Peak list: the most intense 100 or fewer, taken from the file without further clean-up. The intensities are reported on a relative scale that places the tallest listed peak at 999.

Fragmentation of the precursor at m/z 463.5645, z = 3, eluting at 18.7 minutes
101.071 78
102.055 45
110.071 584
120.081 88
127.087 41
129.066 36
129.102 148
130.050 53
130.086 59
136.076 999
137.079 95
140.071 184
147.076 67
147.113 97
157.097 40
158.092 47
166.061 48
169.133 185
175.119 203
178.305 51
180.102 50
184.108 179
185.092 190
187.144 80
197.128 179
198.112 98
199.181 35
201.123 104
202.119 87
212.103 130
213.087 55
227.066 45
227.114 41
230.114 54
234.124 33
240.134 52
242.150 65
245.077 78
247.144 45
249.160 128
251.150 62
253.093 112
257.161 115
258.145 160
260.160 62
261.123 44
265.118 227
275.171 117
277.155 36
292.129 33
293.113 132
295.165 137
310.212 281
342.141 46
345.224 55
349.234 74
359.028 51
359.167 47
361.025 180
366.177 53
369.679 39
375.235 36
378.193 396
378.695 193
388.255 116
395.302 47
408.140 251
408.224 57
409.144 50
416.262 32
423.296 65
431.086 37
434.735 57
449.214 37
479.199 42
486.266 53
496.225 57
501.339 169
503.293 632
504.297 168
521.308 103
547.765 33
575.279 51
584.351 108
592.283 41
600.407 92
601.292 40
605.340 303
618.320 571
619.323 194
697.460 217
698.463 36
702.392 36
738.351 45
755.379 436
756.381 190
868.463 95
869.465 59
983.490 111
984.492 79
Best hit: IYEDIHDSRLQ (confidence 0.99)
Mods: none
Mass error: -1.1 ppm
Protein match: Tyrosinase copper-binding domain-containing protein (O3P69_015327, A0AAW0T520)
Ions assigned: y1 at 147.076; y2 at 260.160; y3 at 416.262; y4 at 503.293; y5 at 618.320; y6 at 755.379; y6++ at 378.193; y7 at 868.463; y7++ at 434.735; y8 at 983.490; b2 at 277.155; y1-H2O at 129.066; y1-NH3 at 130.050; y2-H2O at 242.150; y4-NH3 at 486.266; y5-NH3 at 601.292; y6-NH3 at 738.351; y6-NH3++ at 369.679; y9-H2O++ at 547.765; a2 at 249.160; internal-DSR at 359.167; internal-DIH at 366.177; internal-YED at 408.140; internal-HDSR at 496.225; immonium Q at 101.071; immonium E at 102.055; immonium H at 110.071; immonium Y at 136.076; immonium Y 13C at 137.079; y6++ 13C at 378.695; internal-YED 13C at 409.144; y4 13C at 504.297; y5 13C at 619.323; y6 13C at 756.381; y7 13C at 869.465; y8 13C at 984.492

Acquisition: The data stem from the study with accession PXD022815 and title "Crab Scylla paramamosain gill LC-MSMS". Biological source: Scylla paramamosain. Peptides were generated by digestion with trypsin. Instrument: Orbitrap Fusion Lumos (fragmentation by HCD).